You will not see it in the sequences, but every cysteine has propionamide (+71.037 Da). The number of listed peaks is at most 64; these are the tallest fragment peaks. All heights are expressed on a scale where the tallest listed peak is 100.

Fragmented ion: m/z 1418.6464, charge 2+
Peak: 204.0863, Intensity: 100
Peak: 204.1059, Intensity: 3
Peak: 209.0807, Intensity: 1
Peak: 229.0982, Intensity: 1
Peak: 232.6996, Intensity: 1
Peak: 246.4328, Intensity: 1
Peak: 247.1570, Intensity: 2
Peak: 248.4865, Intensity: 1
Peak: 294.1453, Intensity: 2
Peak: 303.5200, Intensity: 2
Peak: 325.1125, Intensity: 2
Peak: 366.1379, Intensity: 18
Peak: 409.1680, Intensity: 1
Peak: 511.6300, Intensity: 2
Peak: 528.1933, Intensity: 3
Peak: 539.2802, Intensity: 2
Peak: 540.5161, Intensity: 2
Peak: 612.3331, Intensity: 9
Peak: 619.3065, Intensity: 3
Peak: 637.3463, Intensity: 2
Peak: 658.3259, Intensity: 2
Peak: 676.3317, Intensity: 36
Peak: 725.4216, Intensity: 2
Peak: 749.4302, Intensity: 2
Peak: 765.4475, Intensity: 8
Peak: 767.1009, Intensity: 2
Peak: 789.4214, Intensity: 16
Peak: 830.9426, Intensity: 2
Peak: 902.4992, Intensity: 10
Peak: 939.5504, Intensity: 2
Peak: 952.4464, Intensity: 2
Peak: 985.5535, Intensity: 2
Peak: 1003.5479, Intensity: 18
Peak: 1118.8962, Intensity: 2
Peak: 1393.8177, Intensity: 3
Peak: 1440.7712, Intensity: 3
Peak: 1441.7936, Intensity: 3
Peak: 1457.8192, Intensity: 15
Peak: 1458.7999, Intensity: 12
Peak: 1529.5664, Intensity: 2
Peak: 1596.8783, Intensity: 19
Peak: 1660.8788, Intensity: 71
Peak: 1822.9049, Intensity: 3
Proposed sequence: LNN(+1378.48)ITIIGPLDM(+15.99)K - fairly high, 90%
Molecular formula: C116H198N18O60S
Monoisotopic mass: 2835.2716 Da
Intensity explained: 82%
From protein: Transmembrane protein 106B (TMEM106B, Q9NUM4)
Residues: 181-193
Species: Homo sapiens
Residues whose order the peaks leave open: L1-I4, P9-L10, M12-K13
Ions assigned: oxonium HexNAc 204.0863, Y1 1660.8788, y6 676.3317, y9 1003.5479, oxonium HexHexNAc 366.1379, y7 789.4214, Y0 1457.8192, y8 902.4992, y6-CH4SO 612.3331, b7-NH3 765.4475, oxonium Hex2HexNAc 528.1933, y5 619.3065, y7-CH4SO 725.4216, b5-NH3 539.2802, y9-H2O 985.5535, y6-H2O 658.3259, y9-CH4SO 939.5504, Y1++ 830.9426, y2 294.1453, y3 409.1680

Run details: Sample from Homo sapiens. Recorded for this sample: material: brain tissue, Brodmann area 39; extract: sarkosyl-insoluble fraction; clinical group: progressive supranuclear palsy. The digestion used trypsin. Instrument: Q Exactive HF, HCD.